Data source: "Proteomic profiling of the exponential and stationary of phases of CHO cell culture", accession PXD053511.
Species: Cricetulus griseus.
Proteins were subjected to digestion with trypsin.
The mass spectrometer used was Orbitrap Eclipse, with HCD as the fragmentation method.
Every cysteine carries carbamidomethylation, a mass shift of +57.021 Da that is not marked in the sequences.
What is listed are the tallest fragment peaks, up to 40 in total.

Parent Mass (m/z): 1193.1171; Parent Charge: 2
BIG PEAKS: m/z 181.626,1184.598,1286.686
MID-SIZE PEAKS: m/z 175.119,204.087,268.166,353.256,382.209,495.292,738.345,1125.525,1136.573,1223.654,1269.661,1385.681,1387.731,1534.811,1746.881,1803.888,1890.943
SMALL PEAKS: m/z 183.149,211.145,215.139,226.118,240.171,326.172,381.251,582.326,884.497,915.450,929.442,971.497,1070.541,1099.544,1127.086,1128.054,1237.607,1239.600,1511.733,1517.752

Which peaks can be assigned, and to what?
y(8) = 884.50 | y(12) = 1286.69 | y(13) = 1387.73 | y(14) = 1534.81 | y(16) = 1746.88 | y(18) = 1890.94 | y(22)^2 = 1136.57 | b(2) = 211.15 | b(3) = 268.17 | b(4) = 381.25 | b(5) = 495.29 | b(6) = 582.33 | b(11) = 1099.54 | b(19)^2 = 971.50 | b(21)^2 = 1070.54 | b(22)^2 = 1127.09 | y(12)-NH3 = 1269.66 | y(22)-NH3^2 = 1128.05 | a(2) = 183.15 | a(3) = 240.17 | a(4) = 353.26 | p-NH3^2 = 1184.60 | TL internal = 215.14 | PGIN internal = 382.21

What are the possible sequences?
  LPGINSGPDFTPSFANLGRPTLN | 99%

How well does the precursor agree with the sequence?
The mass error is +3.0 ppm, as the calculated m/z is 1193.1135.

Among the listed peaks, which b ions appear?
b2, b3, b4, b5, b6, b11, b19, b21 and b22.